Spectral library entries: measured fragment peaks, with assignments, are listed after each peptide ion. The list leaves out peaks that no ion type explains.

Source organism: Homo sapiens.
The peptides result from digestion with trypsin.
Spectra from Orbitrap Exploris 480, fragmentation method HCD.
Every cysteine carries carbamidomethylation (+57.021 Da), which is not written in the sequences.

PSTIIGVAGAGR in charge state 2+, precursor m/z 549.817
157.097 12 a2
167.082 6 b2-18
175.119 7 y1
185.092 20 b2
258.145 12 a3
268.129 33 b3-18
286.140 33 b3
360.199 14 y4
371.229 14 a4
381.214 20 b4-18
399.224 27 b4
431.237 20 y5
484.314 7 a5
494.297 5 b5-18
512.309 6 b5
530.305 7 y6
587.326 100 y7
700.410 91 y8
813.494 20 y9
914.541 27 y10
1001.574 31 y11
Confidence in the match: 99%

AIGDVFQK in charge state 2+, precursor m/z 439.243
120.081 100 imm F
129.102 16 y1-18
130.086 8 y1-17
147.113 15 y1
157.134 60 a2
185.129 11 b2
242.150 3 b3
257.161 2 y2-18
258.145 5 y2-17
261.156 5 y4^2
272.124 4 internal GDV
275.172 6 y2
419.192 2 internal GDVF
422.239 7 y3
430.240 2 precursor-18^2
521.308 8 y4
636.336 3 y5
676.332 3 y6-17
693.357 52 y6
806.442 2 y7
Confidence in the match: 99%

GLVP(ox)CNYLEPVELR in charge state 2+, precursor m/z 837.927
136.076 54 imm Y
143.118 23 a2
171.113 50 b2
175.119 33 y1
270.181 25 b3
288.203 28 y2
566.802 6 y9^2
613.367 100 y5
657.298 6 b6
694.337 6 y11-18^2
703.344 15 y11^2
703.844 23 y11^2 iso1
742.409 70 y6
752.876 8 y12^2
855.493 67 y7
1018.555 25 y8
1132.599 21 y9
1405.678 13 y11
1406.685 16 y11 iso1
Confidence in the match: 90%